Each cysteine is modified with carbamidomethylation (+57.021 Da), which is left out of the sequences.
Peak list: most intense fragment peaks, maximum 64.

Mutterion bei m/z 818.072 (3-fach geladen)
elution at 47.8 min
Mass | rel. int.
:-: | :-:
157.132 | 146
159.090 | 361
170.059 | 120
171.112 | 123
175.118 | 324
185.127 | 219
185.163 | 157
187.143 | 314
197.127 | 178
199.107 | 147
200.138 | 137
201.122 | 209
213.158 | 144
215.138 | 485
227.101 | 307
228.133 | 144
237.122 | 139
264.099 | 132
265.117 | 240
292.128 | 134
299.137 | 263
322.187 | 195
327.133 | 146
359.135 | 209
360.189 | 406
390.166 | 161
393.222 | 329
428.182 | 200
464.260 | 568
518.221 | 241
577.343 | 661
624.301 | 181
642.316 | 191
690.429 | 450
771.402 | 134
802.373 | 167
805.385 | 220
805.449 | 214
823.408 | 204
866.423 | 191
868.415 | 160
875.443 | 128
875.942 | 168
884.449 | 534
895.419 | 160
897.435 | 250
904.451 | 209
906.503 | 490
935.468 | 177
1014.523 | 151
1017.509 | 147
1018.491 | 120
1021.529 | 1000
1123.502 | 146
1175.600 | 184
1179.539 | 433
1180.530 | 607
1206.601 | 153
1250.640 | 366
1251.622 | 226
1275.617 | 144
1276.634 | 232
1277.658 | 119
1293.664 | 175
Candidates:
  LTYYTPEYQTK[Carbamyl]DTDILAAFR (90%)
Chemical formula: C112H166N26O36
Bond coverage: 13 of 19
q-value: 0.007
Precursor neutral mass: 2451.194 Da
Order not shown by the fragments: L1-T2, Y3-T5, P6-E7, Y8-Q9, T10-K11
Annotation:
1021.529  y9
577.343  y5
464.260  y4
906.503  y8
215.138  b2
690.429  y6
360.189  b3-H2O
393.222  y3
175.118  y1
187.143  a2
227.101  int PE
299.137  int YY-CO
897.435  y15-NH3(2+)
518.221  int PEYQ
265.117  int TY
1276.634  y11-NH3
185.127  int LA
805.449  y7
428.182  int TYY
322.187  y2
642.316  b5
1175.600  y10-NH3
624.301  b5-H2O
197.127  b2-H2O
1293.664  y11
390.166  int PEY
868.415  b7
199.107  int TP
327.133  int YY
157.132  int LA-CO
237.122  int TY-CO
292.128  int YQ
171.112  int TP-CO

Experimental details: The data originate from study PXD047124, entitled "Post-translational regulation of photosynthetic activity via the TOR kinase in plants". The specimen is from Nicotiana benthamiana. Conditions of this sample: material: leaf; treatment: biotin labelling; time: 30 min; extract: streptavidin enrichment of biotinylated proteins. The peptides result from digestion with trypsin. Setup: Q Exactive, HCD.